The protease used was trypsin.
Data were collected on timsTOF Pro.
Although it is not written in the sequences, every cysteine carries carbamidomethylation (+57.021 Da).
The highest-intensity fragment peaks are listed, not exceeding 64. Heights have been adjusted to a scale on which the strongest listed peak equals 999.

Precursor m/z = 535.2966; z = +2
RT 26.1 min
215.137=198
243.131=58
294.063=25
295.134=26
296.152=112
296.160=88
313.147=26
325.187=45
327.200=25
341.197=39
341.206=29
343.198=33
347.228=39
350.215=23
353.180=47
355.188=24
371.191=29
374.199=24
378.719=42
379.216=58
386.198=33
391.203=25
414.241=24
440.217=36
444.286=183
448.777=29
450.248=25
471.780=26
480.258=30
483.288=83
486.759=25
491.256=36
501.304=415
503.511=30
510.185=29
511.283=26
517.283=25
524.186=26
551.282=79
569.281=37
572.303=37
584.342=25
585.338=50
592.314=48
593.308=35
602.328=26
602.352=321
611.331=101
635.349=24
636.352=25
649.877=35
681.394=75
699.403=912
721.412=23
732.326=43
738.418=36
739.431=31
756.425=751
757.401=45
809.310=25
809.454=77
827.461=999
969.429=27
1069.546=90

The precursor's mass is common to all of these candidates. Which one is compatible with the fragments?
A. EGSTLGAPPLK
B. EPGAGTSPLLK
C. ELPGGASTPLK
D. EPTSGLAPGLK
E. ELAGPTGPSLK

E, sequence ELAGPTGPSLK. Series b and y, matched ions: 0 for A, 0 for B, 3 for C, 0 for D and 11 for E.

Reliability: 99%
Fragment assignments: 347.228 y3; 444.286 y4; 501.304 y5; 602.352 y6; 699.403 y7; 756.425 y8; 378.719 y8^2+; 827.461 y9; 414.241 y9^2+; 243.131 b2; 371.191 b4; 483.288 y5-H2O; 584.342 y6-H2O; 681.394 y7-H2O; 341.197 y7-H2O^2+; 738.418 y8-H2O; 809.454 y9-H2O; 296.160 b3-H2O; 353.180 b4-H2O; 551.282 b6-H2O; 215.137 a2; 343.198 a4; 440.217 int. PTGPS